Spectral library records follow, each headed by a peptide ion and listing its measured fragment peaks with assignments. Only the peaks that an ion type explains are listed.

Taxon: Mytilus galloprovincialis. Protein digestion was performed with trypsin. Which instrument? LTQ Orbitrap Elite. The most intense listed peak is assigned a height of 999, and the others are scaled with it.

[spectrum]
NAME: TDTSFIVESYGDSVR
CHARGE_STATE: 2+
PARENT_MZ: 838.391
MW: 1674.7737
|m/z|intensité|attribution|
|-----|-----|-----|
|1271.615|221|y11|
|1124.553|578|y10|
|1011.471|961|y9|
|912.400|511|y8|
|783.359|581|y7|
|696.331|137|y6|
|533.264|161|y5|
|423.149|137|internal SYGD|
|387.149|355|b4-H2O|
|361.218|740|y3|
|336.154|113|internal TSF|
|336.117|113|internal YGD|
|318.143|181|internal TSF-H2O|
|318.128|225|b3|
|300.118|302|b3-H2O|
|274.185|107|y2|
|235.107|184|internal SF|
|229.117|151|internal VE|
|217.081|999|b2|
|207.112|287|internal SF-CO|
|199.070|145|b2-H2O|
|189.086|429|a2|
|175.118|619|y1|
|136.075|320|imm. Y|
|120.080|451|imm. F|
Estimated confidence: 0.99

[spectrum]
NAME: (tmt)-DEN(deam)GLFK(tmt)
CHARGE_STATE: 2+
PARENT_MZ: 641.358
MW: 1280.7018
|m/z|intensité|attribution|
|-----|-----|-----|
|1281.699|169|prec|
|937.511|54|y6|
|759.363|69|b5|
|693.448|335|y4|
|589.265|431|b3|
|523.343|125|y2|
|506.316|132|y2-NH3|
|474.238|93|b2|
|446.244|101|a2|
|376.275|328|y1|
|345.197|190|b1|
|230.170|999|whole tag|
Estimated confidence: 0.99

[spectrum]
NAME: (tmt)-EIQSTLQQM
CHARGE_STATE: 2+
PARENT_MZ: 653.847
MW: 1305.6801
|m/z|intensité|attribution|
|-----|-----|-----|
|901.518|172|b6|
|883.505|100|b6-H2O|
|873.523|118|a6|
|788.435|739|b5|
|770.424|620|b5-H2O|
|760.440|509|a5|
|687.387|975|b4|
|669.377|454|b4-H2O|
|659.391|215|a4|
|600.355|938|b3|
|572.359|208|a3|
|472.296|999|b2|
|444.301|294|a2|
|388.164|106|y3-H2O|
|359.213|921|b1|
|331.218|230|a1|
|261.090|375|y2-NH3|
|260.106|520|y2-H2O|
|230.170|578|whole tag|
|150.058|351|y1|
|101.071|340|imm. Q|
Estimated confidence: 0.99

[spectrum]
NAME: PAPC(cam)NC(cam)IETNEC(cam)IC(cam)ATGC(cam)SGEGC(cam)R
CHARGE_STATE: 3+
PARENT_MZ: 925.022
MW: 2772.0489
|m/z|intensité|attribution|
|-----|-----|-----|
|1214.435|999|y11|
|1054.402|573|y10|
|983.361|674|y9|
|942.373|170|b8|
|882.319|639|y8|
|825.292|128|y7|
|774.290|126|internal PC(cam)NC(cam)IE|
|700.252|264|b6|
|665.267|277|y6|
|647.253|172|y6-H2O|
|645.246|250|internal PC(cam)NC(cam)I|
|578.235|206|y5|
|532.162|377|internal PC(cam)NC(cam)|
|392.170|407|y3|
|372.133|347|internal PC(cam)N|
|275.081|134|internal C(cam)N|
|258.090|209|internal PC(cam)|
|244.093|158|internal NE|
|232.075|145|internal C(cam)A|
|216.097|140|internal TN|
|204.079|120|internal C(cam)A-CO|
|175.119|214|y1|
|169.097|169|b2|
|141.102|173|a2|
|133.042|568|imm. C(cam)|
Estimated confidence: 0.99